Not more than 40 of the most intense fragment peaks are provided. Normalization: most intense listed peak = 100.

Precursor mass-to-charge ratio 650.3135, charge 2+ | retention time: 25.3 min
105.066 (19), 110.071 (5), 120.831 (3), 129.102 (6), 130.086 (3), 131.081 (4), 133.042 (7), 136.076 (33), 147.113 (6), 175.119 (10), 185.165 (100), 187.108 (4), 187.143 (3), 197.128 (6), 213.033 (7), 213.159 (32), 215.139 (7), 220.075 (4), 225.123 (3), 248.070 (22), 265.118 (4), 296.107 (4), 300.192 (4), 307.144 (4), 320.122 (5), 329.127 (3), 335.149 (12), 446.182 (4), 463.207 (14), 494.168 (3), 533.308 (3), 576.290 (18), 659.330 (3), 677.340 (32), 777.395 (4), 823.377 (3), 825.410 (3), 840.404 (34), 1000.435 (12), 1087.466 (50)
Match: LVSC(cam)YTLQC(cam)R (confidence 99%)
Modified residues: carbamidomethylation on C4 and carbamidomethylation on C9; Formula: C54H90N16O17S2; Explained intensity: 83%; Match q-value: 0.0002; Precursor neutral mass: 1298.612 Da
Assignments: 185.165 = a2, 1087.466 = y8, 840.404 = y6, 136.076 = imm(Y), 677.340 = y5, 213.159 = b2, 248.070 = internal SC(cam), 576.290 = y4, 463.207 = y3, 335.149 = y2, 1000.435 = y7, 175.119 = y1, 215.139 = internal TL, 133.042 = imm(C(cam)), 197.128 = internal TL-H2O, 220.075 = internal SC(cam)-CO, 300.192 = b3, 187.108 = internal VS, 265.118 = internal YT, 446.182 = y3-NH3, 187.143 = internal TL-CO, 823.377 = y6-NH3, 659.330 = y5-H2O

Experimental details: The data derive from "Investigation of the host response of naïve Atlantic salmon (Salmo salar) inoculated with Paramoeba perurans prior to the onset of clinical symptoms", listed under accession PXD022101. Taxon: Salmo salar. Experimental condition: material: blood serum. For digestion, trypsin was used. Mass spectrometer: Q Exactive. Fragmentation method: HCD.